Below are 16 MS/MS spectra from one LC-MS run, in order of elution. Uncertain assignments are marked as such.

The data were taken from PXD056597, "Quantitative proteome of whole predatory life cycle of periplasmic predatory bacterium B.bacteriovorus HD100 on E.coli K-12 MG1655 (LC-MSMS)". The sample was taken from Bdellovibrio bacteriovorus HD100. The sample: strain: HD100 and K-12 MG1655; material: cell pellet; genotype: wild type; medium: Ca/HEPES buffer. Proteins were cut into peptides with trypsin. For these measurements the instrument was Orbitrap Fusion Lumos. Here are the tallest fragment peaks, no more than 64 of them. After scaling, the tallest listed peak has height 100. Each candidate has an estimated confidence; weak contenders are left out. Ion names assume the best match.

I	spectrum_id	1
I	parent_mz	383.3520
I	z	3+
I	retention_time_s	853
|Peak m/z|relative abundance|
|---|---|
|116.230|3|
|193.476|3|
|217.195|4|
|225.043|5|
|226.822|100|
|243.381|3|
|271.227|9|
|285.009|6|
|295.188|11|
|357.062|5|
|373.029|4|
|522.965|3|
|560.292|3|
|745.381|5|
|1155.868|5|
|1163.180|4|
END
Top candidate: unidentified

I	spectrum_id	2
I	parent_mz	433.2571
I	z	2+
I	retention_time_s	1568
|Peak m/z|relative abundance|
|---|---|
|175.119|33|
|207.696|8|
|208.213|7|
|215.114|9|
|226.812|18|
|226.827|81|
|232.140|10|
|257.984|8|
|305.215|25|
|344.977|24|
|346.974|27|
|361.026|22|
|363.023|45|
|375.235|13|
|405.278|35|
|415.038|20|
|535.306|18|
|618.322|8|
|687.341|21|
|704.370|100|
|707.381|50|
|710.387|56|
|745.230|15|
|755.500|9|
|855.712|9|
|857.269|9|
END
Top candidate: none found

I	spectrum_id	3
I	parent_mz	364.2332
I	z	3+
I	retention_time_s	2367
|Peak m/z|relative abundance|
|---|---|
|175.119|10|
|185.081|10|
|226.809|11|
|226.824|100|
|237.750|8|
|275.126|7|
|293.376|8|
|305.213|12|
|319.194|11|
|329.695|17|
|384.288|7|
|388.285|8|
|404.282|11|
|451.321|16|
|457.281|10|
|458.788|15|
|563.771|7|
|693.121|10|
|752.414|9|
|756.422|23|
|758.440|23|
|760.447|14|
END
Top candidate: no peptide assigned

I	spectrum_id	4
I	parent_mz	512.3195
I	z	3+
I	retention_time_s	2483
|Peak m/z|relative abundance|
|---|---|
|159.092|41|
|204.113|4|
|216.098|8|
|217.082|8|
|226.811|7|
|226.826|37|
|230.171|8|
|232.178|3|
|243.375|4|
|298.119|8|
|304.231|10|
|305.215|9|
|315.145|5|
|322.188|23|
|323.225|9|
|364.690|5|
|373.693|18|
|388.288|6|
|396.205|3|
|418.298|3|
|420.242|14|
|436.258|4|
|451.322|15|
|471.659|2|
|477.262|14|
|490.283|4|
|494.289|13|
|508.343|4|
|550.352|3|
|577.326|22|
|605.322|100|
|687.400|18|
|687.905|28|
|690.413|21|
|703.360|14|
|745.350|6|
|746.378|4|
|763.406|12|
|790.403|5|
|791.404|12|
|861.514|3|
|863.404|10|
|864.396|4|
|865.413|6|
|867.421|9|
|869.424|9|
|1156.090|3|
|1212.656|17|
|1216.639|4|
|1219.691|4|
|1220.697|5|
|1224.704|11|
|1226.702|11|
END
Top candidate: none found

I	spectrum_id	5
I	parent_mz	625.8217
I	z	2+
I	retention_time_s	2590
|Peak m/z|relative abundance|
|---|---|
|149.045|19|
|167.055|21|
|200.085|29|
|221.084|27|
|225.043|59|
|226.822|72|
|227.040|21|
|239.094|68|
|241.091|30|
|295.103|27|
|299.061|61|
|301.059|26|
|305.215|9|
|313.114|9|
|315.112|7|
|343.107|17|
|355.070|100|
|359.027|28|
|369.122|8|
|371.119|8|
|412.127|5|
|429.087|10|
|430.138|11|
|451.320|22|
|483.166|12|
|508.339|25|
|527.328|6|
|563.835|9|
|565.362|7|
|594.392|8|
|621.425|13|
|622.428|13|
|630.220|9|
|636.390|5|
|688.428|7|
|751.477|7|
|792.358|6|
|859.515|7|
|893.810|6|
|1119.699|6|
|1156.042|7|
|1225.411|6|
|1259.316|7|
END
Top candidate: unassigned

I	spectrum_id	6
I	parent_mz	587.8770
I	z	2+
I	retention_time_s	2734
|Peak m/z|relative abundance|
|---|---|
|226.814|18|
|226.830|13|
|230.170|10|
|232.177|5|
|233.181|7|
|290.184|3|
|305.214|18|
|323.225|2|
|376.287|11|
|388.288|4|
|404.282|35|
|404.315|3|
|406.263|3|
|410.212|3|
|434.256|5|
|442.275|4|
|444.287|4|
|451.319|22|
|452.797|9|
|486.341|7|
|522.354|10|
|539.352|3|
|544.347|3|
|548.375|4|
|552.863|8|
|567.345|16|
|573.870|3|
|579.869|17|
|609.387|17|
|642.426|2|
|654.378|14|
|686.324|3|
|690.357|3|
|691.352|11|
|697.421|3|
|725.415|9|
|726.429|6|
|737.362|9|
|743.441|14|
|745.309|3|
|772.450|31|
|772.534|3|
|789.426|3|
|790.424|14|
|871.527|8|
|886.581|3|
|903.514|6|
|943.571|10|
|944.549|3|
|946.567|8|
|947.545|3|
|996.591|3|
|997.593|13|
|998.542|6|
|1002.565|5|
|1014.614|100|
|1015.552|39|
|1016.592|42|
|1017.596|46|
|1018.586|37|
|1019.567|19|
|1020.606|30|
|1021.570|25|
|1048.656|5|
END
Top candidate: not identified

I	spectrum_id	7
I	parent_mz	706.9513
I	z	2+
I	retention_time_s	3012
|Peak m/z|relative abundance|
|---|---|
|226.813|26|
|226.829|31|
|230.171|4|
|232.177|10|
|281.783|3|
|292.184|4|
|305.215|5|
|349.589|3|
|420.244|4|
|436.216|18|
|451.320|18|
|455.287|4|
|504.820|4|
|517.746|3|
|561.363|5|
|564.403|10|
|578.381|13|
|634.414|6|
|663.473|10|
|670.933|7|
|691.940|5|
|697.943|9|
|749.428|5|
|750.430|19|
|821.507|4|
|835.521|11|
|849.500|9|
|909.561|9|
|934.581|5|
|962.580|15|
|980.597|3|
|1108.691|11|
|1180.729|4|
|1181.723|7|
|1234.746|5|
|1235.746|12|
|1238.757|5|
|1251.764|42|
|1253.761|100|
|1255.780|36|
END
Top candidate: none found

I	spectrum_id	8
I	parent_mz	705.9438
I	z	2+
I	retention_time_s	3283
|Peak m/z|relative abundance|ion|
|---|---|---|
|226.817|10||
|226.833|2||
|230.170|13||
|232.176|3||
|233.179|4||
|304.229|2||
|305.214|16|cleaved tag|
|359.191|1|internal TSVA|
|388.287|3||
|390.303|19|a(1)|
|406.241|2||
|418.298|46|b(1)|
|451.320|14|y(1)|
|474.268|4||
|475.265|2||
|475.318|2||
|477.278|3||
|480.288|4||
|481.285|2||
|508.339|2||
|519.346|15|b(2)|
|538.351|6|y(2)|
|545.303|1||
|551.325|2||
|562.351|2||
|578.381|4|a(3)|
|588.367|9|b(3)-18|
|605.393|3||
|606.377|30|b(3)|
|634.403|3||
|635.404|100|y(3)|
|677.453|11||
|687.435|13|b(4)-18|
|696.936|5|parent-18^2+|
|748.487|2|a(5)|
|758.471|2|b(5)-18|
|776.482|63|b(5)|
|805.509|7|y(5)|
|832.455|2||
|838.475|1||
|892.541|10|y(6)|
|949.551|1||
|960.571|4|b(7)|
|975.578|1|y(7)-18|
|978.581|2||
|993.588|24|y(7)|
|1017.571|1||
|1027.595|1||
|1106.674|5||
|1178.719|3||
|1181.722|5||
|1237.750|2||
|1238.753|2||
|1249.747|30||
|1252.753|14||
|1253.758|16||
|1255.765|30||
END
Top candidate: (tmtpro)-ITSVAPSK(tmtpro) (confidence 90%)
Modified residues: a TMTpro tag on the N-terminus and a TMTpro tag on K8
Chemical formula: C51[13C]14H113N11[15N]4O18
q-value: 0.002
Order not shown by the fragments: V4-A5

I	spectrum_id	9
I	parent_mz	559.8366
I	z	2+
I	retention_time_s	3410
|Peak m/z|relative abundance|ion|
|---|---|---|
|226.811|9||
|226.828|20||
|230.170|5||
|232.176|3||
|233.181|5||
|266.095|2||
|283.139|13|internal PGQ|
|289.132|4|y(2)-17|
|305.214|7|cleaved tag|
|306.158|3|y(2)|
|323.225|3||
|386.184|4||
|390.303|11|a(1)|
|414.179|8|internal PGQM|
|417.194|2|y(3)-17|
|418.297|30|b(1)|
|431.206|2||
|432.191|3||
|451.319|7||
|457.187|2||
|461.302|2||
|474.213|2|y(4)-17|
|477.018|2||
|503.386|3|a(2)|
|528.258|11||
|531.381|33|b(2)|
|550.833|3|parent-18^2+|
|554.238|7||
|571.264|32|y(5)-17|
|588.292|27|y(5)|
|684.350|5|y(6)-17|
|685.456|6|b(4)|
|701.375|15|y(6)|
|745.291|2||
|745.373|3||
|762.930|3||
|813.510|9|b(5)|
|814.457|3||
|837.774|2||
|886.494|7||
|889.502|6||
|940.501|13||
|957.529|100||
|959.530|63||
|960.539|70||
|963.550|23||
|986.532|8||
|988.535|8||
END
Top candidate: (tmtpro)-IIPGQMR (confidence 60%); alternatively something unlisted (confidence 40%)

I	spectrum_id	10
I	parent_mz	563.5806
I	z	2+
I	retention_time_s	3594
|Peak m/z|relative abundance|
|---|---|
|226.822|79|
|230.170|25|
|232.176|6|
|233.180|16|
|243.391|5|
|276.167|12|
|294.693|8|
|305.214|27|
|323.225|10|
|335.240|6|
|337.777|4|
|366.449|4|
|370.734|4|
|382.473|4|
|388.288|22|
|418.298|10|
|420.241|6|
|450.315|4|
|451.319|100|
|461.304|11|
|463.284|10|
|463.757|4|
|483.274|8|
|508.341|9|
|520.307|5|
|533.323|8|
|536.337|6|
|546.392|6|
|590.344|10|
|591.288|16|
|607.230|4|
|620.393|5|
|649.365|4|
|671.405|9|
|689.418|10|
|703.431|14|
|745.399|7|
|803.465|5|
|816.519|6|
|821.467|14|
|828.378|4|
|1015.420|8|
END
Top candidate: unassigned

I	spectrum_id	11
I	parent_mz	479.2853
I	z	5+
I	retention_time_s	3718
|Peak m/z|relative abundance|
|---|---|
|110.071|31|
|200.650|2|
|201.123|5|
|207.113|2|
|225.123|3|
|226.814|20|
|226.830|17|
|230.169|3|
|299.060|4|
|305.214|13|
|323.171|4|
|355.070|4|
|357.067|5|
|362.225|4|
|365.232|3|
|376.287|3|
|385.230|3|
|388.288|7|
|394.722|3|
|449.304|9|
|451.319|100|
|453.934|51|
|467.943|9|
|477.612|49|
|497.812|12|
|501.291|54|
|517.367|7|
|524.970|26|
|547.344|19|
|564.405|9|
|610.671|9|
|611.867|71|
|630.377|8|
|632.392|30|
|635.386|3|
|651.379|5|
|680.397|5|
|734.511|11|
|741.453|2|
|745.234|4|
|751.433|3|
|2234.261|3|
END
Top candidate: unassigned

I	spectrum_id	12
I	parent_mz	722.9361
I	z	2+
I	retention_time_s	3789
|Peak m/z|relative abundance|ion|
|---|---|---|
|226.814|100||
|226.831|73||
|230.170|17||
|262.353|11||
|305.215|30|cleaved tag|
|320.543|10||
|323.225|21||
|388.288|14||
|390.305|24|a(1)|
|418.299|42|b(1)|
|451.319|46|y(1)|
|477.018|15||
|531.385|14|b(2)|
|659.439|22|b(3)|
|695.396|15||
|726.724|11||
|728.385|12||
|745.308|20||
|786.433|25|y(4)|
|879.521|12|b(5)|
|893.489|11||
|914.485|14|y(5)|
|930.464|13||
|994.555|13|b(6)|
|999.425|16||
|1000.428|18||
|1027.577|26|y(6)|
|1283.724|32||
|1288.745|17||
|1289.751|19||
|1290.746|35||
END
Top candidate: (tmtpro)-ILQGYDK(tmtpro) (confidence 75%); alternatively something unlisted (confidence 25%)

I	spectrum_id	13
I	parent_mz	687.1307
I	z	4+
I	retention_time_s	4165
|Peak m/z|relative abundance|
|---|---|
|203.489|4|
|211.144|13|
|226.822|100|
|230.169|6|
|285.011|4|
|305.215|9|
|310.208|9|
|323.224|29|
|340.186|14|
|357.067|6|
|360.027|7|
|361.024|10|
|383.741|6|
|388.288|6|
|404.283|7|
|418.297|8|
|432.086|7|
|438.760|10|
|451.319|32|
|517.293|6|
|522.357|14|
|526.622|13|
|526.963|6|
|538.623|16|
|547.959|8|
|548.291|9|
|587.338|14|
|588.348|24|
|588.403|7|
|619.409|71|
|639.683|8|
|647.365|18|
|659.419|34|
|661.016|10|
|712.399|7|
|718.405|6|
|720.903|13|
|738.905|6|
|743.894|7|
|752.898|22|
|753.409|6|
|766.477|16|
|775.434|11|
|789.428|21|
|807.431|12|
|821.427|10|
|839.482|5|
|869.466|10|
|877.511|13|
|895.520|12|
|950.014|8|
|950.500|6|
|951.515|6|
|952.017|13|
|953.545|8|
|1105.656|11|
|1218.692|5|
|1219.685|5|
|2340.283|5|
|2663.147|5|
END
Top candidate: unknown

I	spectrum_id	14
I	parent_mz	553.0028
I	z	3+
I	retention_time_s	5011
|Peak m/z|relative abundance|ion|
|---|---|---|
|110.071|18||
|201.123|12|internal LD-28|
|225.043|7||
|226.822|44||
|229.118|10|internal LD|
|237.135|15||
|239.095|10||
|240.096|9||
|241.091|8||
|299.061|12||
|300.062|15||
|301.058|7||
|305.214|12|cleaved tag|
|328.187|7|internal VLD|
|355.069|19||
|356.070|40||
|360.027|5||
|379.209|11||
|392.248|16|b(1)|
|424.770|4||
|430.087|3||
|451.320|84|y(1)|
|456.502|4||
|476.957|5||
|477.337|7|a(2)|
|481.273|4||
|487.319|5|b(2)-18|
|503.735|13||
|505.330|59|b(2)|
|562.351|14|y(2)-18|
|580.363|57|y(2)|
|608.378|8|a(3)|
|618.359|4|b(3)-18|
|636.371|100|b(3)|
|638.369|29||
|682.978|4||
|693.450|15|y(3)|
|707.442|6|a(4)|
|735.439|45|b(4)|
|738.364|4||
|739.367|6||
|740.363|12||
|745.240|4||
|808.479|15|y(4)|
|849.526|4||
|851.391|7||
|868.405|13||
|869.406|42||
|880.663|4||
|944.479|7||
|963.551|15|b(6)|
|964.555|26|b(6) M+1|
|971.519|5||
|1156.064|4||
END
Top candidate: (tmtpro)-SIMVLDLEK(tmtpro) isolated at M+1 (confidence 90%)
Modified residues: a TMTpro tag on the N-terminus and a TMTpro tag on K9
Chemical formula: C62[13C]14H132N12[15N]4O21S
Order not shown by the fragments: none

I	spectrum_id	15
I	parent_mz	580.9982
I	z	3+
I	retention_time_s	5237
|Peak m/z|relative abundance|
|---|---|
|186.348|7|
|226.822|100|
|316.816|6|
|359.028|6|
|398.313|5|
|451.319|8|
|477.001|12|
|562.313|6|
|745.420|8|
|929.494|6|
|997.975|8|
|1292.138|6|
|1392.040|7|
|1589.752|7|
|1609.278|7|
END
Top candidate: no peptide assigned

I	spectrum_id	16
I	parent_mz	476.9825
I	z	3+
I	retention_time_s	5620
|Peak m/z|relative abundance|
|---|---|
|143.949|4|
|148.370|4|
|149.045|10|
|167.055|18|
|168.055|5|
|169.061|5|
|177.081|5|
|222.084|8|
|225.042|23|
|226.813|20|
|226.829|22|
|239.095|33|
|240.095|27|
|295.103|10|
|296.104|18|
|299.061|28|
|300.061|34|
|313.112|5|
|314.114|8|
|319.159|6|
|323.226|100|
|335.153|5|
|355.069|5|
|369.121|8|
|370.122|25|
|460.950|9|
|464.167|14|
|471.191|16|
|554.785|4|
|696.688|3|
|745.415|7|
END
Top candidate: unassigned